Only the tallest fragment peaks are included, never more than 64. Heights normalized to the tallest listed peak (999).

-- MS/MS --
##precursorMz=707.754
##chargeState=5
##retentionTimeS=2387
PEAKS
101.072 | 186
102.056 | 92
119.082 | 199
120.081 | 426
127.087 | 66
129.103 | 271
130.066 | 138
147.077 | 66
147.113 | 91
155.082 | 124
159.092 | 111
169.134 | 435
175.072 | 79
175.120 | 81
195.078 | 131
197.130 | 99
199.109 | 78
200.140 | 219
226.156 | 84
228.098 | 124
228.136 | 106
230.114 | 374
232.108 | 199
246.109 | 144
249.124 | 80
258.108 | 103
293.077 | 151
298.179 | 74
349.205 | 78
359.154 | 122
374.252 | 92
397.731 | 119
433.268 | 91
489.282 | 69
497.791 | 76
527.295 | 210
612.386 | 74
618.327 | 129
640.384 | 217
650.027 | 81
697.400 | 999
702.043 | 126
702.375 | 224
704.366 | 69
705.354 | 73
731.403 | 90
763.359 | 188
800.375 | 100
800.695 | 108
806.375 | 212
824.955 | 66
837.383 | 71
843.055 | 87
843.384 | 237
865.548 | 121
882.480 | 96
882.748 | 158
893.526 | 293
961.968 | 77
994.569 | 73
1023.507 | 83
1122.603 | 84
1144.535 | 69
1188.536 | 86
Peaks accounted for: no assignments
Potential peptides: unknown

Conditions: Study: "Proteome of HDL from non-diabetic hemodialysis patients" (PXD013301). Species: Homo sapiens. The sample: material: HDL from plasma; clinical group: hemodialysis, non-diabetic. Cleavage enzyme: trypsin. Spectra from Q Exactive.